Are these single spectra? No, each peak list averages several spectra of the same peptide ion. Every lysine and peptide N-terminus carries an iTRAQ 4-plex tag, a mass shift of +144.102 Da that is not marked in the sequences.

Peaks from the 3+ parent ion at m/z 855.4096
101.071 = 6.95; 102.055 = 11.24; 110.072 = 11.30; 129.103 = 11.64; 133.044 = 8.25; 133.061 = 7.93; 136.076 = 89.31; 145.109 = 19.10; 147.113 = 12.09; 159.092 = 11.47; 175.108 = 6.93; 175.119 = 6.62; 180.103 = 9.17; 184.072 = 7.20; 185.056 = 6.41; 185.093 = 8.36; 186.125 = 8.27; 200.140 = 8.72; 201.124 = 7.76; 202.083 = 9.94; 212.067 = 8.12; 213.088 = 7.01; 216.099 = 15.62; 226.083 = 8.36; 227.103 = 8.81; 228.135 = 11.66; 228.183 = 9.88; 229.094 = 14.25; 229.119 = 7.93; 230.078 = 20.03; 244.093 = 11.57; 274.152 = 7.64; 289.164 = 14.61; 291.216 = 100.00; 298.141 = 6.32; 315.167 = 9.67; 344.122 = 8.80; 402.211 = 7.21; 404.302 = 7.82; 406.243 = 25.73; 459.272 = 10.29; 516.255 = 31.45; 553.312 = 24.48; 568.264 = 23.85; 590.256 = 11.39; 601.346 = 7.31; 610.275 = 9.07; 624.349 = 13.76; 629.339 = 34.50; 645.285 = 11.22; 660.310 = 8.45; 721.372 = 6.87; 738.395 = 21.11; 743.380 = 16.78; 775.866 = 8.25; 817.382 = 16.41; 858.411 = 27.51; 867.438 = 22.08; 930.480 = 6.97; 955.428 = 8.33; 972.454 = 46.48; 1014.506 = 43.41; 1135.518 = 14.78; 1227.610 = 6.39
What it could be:
- EQNINDNYTTNVFENAFDK	0.99
Modified residues: only the fixed ones; Monoisotopic mass: 2563.2070 Da; Share of listed intensity explained: 69%; Bond coverage: 16 of 18
Fragment assignments: 291.216 [y1]; 406.243 [y2]; 553.312 [y3]; 624.349 [y4]; 738.395 [y5]; 867.438 [y6]; 1014.506 [y7]; 1227.610 [y9]; 274.152 [b1]; 402.211 [b2]; 516.255 [b3]; 629.339 [b4]; 743.380 [b5]; 858.411 [b6]; 972.454 [b7]; 1135.518 [b8]; 721.372 [y5-17]; 955.428 [b7-17]; 601.346 [a4]; 200.140 [int. NI-28]; 202.083 [int. ND-28]; 216.099 [int. TN]; 226.083 [int. EN-18]; 228.135 [int. NI]; 230.078 [int. ND]; 244.093 [int. EN]; 315.167 [int. TNV]; 344.122 [int. NDN]; 101.071 [immonium Q]; 102.055 [immonium E]; 136.076 [immonium Y]; 145.109 [intact tag]

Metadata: In terms of species, the sample is from Plasmodium falciparum. Fragmentation | HCD.